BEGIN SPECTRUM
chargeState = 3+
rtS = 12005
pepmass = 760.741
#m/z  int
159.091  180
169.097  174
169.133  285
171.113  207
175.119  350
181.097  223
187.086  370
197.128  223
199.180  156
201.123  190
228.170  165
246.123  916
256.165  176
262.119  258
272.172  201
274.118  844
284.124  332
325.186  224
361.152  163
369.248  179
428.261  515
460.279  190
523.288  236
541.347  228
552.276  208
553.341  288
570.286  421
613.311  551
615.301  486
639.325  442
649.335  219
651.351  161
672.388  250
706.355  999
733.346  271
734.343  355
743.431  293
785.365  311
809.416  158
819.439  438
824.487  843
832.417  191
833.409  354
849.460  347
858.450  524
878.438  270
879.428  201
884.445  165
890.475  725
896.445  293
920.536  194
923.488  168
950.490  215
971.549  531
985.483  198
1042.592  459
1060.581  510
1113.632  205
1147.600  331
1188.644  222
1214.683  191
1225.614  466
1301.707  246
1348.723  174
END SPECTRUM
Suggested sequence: PVSNTAPAASPVQGIALGMIETR - 0.99
Modified residues: none
Chemical formula: C98H166N28O32S
Calculated mass: 2279.1944 Da
Bonds covered: 11 of 22
Observed mass: 2279.201 Da
Residues whose order the peaks leave open: P1-V2, S3-A6, P7-A9, P11-V12, G14-I15, M19-T22
Peak identities: {"706.355": "y6", "890.475": "y8", "1060.581": "y10", "819.439": "y7", "570.286": "b6", "175.119": "y1", "896.445": "b10", "169.133": "a2", "878.438": "b10-H2O", "523.288": "internal PAASPV", "325.186": "internal PVQ", "197.128": "b2", "1188.644": "y11", "649.335": "y5", "552.276": "b6-H2O", "879.428": "b10-NH3", "256.165": "a3", "809.416": "b9"}

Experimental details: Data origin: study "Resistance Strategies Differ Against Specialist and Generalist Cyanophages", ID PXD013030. The sample: organism: Synechococcus; treatment: uninfected. The proteins had been digested by trypsin. Precursors were fragmented using HCD; instrument: Q Exactive.